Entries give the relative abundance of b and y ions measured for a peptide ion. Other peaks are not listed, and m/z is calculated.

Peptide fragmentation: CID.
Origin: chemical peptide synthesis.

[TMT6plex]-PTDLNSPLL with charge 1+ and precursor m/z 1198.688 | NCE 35
857.4566 / 1.00 b6
543.2976 / 0.75 b3
770.4246 / 0.63 b5
1067.5934 / 0.60 b8
656.3978 / 0.25 y6
954.5094 / 0.08 b7
771.4247 / 0.06 y7
428.2707 / 0.05 b2

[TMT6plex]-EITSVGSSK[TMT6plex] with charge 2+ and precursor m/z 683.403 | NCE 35
607.3613 / 1.00 y4
660.3766 / 0.71 b4
894.5094 / 0.70 y7
359.2128 / 0.58 b1
1007.5934 / 0.48 y8
793.4617 / 0.46 y6
472.2969 / 0.43 b2
759.4450 / 0.39 b5
573.3445 / 0.32 b3
376.2757 / 0.28 y1
706.4297 / 0.26 y5
463.3078 / 0.24 y2
550.3398 / 0.19 y3
816.4664 / 0.16 b6
903.4985 / 0.12 b7
990.5305 / 0.10 b8
397.2345 / 0.02 y6^2
504.3004 / 0.02 y8^2

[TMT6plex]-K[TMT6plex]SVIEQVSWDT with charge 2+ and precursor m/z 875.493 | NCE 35
815.9639 / 1.00 b10^2
621.8947 / 0.39 b7^2
572.3605 / 0.38 b6^2
665.4108 / 0.32 b8^2
508.2038 / 0.10 y4
758.4504 / 0.07 b9^2
1015.6552 / 0.07 b5
1242.7822 / 0.07 b7
1143.7137 / 0.06 b6
735.3308 / 0.05 y6
773.5286 / 0.05 b3
886.6126 / 0.05 b4
587.4281 / 0.04 b1
1329.8142 / 0.02 b8
674.4601 / 0.01 b2

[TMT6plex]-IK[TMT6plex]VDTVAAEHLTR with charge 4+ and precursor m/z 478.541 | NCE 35
508.3312 / 1.00 b5^2
557.8654 / 0.74 b6^2
593.3840 / 0.72 b7^2
693.4238 / 0.67 b9^2
628.9026 / 0.53 b8^2
457.8074 / 0.46 b4^2
389.2507 / 0.40 y3
526.3096 / 0.38 y4
499.2749 / 0.27 y9^2
263.6584 / 0.22 y4^2
399.2169 / 0.21 y7^2
175.1190 / 0.18 y1
333.1857 / 0.17 y9^3
579.6819 / 0.15 b12^3
655.3522 / 0.15 y5
726.3893 / 0.14 y6
276.1666 / 0.13 y2
363.6983 / 0.13 y6^2
797.4265 / 0.13 y7
343.2543 / 0.10 b1
545.9993 / 0.09 b11^3
328.1797 / 0.08 y5^2
818.4954 / 0.08 b11^2
400.2939 / 0.06 b3^2
556.7884 / 0.06 y10^2
523.6368 / 0.05 y12^3
350.7597 / 0.04 b2^2
371.5280 / 0.04 y10^3
404.5508 / 0.04 y11^3
606.3226 / 0.03 y11^2
799.5806 / 0.03 b3
176.1080 / 0.01 y4^3
761.9533 / 0.01 b10^2